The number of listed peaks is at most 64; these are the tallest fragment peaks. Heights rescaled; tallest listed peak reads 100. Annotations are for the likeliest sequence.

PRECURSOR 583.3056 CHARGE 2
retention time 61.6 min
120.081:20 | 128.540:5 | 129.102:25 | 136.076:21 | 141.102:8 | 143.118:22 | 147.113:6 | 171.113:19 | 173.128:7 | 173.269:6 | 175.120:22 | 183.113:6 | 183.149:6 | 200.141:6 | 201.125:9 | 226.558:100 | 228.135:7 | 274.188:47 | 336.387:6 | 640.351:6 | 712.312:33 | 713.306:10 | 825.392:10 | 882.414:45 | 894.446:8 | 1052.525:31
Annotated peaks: y1+ 175.120; y2+ 274.188; y5+ 712.312; y6+ 825.392; y7+ 882.414; y9+ 1052.525; b2+ 171.113; a2+ 143.118; int. GLG 228.135; immonium Y 136.076
Sequence: IGLGIC[+57.0215]YDVR - 0.99
Formula: C51H84N14O15S
Calculated monoisotopic mass: 1164.5961 Da
Mass error: +0.4 ppm
Share of listed intensity explained: 52%
Neutral mass: 1164.597 Da
Residues the ladder does not order: C6-D8

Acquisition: Sample source (organism): Fomitopsis pinicola. Digest: trypsin. The peptides were measured on Orbitrap Exploris 480.